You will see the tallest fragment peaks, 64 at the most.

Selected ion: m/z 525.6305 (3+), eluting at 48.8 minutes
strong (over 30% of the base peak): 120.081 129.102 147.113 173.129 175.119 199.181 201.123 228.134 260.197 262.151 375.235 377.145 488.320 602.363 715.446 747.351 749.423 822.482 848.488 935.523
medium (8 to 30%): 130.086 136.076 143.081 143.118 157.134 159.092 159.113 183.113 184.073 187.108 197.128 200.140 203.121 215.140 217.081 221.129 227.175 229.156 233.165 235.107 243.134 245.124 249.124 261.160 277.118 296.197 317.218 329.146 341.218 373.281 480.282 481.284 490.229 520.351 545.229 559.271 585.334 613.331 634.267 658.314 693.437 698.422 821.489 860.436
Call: STSKDDLILNIISR
Probability: 0.99
Formula: C67H119N19O24; Theoretical neutral mass: 1573.8675 Da; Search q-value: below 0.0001; From protein: Transmembrane protein 126A (Tmem126a, Q9D8Y1); Residues: 7-20; Precursor neutral mass: 1573.870 Da; Residues whose order the peaks leave open: S1-D6
Fragment assignments: {"175.119": "y1", "245.124": "y2-NH3", "262.151": "y2", "341.218": "int. ILN", "375.235": "y3", "488.320": "y4", "585.334": "y5-NH3", "602.363": "y5", "634.267": "b6", "698.422": "y6-NH3", "715.446": "y6", "747.351": "b7", "860.436": "b8"}

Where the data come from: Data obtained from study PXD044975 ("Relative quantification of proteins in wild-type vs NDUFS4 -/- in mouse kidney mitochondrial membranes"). Sample source (organism): Mus musculus. Sample conditions: material: kidney mitochondrial membranes; genotype: Ndufs4 knockout (-/-); health: Leigh syndrome model; time: age 4-5 weeks. The proteins were cleaved with trypsin. Fragment spectra were generated by HCD and measured on Q Exactive HF.